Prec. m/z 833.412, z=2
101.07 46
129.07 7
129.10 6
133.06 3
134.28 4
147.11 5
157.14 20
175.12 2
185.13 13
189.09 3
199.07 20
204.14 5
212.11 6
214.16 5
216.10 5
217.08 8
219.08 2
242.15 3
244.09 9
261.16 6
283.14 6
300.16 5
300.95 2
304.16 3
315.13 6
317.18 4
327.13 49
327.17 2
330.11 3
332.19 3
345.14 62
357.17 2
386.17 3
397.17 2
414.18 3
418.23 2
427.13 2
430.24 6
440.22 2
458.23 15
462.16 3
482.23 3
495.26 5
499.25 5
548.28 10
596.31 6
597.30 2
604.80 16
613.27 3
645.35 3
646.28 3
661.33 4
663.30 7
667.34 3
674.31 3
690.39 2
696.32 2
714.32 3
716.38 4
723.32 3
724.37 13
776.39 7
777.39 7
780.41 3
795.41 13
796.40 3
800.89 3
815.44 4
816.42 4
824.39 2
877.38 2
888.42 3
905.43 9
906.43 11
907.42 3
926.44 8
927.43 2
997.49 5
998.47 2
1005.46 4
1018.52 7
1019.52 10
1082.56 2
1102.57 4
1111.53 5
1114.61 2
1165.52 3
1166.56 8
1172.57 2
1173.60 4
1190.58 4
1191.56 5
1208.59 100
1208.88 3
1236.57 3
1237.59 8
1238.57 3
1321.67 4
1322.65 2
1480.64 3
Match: DTQIPNAMAGATYQGK
Probability: 99%
Chemical formula: C70H112N20O25S
Share of listed intensity explained: 60%
Bond coverage: 13 of 15
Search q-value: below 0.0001
From protein: Extracellular solute-binding protein (C122C_0553, A0A9Q3XTF9)
Protein positions: 123-138
Organism: Leuconostoc gasicomitatum
Order not shown by the fragments: D1-T2, G10-A11
Fragment assignments: 147.11 [y1] | 204.14 [y2] | 332.19 [y3] | 495.26 [y4] | 596.31 [y5] | 724.37 [y7] | 795.41 [y8] | 926.44 [y9] | 997.49 [y10] | 499.25 [y10++] | 1111.53 [y11] | 1208.59 [y12] | 604.80 [y12++] | 1321.67 [y13] | 217.08 [b2] | 345.14 [b3] | 458.23 [b4] | 129.10 [y1-H2O] | 777.39 [y8-H2O] | 1190.58 [y12-H2O] | 1191.56 [y12-NH3] | 199.07 [b2-H2O] | 327.13 [b3-H2O] | 440.22 [b4-H2O] | 189.09 [a2] | 430.24 [a4] | 129.07 [int. AG] | 212.11 [int. PN] | 283.14 [int. PNA] | 414.18 [int. PNAM] | 101.07 [immonium Q]
Likely also present: AIDQAM(+15.99)IELDGTENK, 2+, precursor 832.41. Ions: 185.13 [b2] | 261.16 [y2] | 300.16 [b3] | 548.28 [y5] | 663.30 [y6] | 776.39 [y7] | 888.42 [b8] | 905.43 [y8] | 1018.52 [y9]

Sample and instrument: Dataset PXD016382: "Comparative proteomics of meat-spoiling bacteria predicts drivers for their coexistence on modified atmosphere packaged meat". The digest was prepared with trypsin. The peptide ions were fragmented by HCD; the mass spectrometer was Q Exactive HF-X.